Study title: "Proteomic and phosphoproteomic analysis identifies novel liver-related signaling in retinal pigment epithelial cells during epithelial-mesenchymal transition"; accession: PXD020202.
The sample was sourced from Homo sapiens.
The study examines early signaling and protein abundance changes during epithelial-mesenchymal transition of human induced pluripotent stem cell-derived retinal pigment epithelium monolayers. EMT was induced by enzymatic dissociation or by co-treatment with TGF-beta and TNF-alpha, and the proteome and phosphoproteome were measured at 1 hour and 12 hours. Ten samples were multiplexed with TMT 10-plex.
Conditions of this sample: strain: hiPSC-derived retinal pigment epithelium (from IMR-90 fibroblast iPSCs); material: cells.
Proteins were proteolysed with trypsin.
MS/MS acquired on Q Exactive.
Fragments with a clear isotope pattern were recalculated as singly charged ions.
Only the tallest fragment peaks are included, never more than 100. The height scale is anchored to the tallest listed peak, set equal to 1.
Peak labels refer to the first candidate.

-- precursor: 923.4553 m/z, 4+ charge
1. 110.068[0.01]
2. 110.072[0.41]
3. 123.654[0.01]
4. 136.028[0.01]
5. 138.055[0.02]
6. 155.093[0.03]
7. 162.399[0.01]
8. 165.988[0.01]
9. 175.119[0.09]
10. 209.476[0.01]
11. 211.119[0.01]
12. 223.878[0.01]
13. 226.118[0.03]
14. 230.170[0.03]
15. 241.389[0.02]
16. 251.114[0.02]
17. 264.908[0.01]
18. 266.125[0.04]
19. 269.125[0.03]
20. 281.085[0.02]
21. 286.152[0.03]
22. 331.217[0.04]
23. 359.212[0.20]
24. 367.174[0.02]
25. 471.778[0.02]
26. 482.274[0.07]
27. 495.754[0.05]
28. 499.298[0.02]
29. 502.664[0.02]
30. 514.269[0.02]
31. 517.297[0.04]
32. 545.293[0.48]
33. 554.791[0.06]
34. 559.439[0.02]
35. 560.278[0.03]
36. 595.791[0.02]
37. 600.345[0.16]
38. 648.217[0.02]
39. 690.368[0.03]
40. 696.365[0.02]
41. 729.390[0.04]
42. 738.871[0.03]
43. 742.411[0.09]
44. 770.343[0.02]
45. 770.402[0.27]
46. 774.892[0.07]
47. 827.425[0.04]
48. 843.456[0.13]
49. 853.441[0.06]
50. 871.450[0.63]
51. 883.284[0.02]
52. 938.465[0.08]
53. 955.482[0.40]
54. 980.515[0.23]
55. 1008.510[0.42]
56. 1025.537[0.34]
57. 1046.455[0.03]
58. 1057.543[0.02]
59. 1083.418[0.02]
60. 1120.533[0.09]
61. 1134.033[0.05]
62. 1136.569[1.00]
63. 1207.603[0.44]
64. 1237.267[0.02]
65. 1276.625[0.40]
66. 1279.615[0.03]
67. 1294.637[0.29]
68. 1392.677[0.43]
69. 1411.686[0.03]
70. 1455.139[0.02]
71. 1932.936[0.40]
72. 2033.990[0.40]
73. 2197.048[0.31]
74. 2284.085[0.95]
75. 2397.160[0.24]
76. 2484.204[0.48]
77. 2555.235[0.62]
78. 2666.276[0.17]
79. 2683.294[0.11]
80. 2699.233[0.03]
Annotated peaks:
110.07: immonium H
175.12: y1
226.12: PQ internal
230.17: whole tag
266.13: HQ internal
286.15: y2-NH3
331.22: a1
359.21: b1
367.17: QTH internal
482.27: y4-NH3
495.75: b6-H2O++
499.30: y4
517.30: a2
545.29: b2
560.28: b7-NH3++
595.79: b8-NH3++
600.35: y5
729.39: y6
738.87: b11-H2O++
742.41: a4
770.40: b4
774.89: y13++
843.46: a5
853.44: b5-H2O
871.45: b5
938.47: y16++
955.48: y8
980.52: a6
1008.51: b6
1134.03: y20-NH3++
1136.57: b7
1207.60: b8
1276.63: b9-H2O
1294.64: b9
1392.68: y12
1932.94: y17
2033.99: y18
2197.05: y19
2284.09: y20
2397.16: y21
2484.20: y22
2555.24: y23
2666.28: y24-NH3
2683.29: y24
Proposed peptide: (+229.16)-EWPQTHQASISYTGPTERPPNEPEETPVQR, probability 0.99
Modifications: a TMT 6/10/11-plex tag on the N-terminus; Formula: C158[13C]4H245N44[15N]O54; Bonds covered: 20 of 29; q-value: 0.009; Source protein: Acylglycerol kinase, mitochondrial (AGK, Q53H12); Precursor neutral mass: 3689.792 Da